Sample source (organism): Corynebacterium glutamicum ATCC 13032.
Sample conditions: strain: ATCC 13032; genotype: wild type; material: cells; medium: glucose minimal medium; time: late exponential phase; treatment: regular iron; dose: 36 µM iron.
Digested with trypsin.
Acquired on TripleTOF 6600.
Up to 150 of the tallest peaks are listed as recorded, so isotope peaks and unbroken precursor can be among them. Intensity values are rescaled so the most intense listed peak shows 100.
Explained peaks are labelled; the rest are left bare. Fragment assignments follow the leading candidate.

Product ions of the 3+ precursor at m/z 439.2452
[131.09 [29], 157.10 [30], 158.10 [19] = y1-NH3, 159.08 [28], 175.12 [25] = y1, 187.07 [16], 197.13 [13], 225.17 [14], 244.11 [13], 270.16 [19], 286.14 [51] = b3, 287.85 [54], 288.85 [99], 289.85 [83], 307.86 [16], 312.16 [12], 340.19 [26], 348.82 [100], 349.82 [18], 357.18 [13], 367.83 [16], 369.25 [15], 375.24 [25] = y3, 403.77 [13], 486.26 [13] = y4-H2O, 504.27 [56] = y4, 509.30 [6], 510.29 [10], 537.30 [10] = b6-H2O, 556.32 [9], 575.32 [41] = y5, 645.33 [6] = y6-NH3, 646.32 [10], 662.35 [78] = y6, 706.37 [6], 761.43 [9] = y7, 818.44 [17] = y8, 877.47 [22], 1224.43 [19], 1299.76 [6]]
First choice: VGEVLGVSAESLR (99%)
Calculated monoisotopic mass: 1314.7143 Da; Precursor error: -0.4 ppm; Share of listed intensity explained: 33%; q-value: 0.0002; From protein: L-threonylcarbamoyladenylate synthase (Cgl1202, Q8NR55); Neutral mass: 1314.714 Da; Residues the ladder does not order: V1-E3, V4-L5, S11-L12